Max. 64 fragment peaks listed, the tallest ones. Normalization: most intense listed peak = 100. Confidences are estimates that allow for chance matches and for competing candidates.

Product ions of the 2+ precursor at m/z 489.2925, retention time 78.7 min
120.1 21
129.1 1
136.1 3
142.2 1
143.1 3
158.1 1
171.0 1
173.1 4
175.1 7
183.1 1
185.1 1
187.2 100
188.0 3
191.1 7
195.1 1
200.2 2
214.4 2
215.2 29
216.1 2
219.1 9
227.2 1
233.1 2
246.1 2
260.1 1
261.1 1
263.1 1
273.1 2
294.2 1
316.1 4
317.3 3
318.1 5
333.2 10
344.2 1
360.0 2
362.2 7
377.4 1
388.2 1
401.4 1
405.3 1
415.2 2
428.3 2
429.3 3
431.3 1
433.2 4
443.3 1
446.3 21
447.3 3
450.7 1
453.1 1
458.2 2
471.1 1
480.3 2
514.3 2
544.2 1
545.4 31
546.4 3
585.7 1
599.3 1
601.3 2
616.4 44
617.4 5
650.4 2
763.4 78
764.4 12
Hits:
#1 TLFAVLSAR - 99%
PTMs: none
Molecular formula: C45H76N12O12
Monoisotopic mass: 976.5706 Da
Share of listed intensity explained: 79%
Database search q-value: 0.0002
Residues the ladder does not order: T1-L2
Fragment assignments: immonium F 120.1 | y1 175.1 | a2 187.2 | b2 215.2 | y2 246.1 | y3-NH3 316.1 | y3 333.2 | b3 362.2 | y4-NH3 429.3 | b4 433.2 | y4 446.3 | y4 13C 447.3 | y5 545.4 | y5 13C 546.4 | y6 616.4 | y7 763.4 | y7 13C 764.4

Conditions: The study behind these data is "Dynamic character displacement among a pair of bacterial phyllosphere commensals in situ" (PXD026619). The study covers Rhizobium sp. Leaf68 and Sphingomonas sp. Leaf257. Enzymatic digestion was performed using trypsin. MS/MS on Orbitrap Fusion, fragmentation by HCD. Fragments were measured at unit resolution, so match them within 0.5 m/z.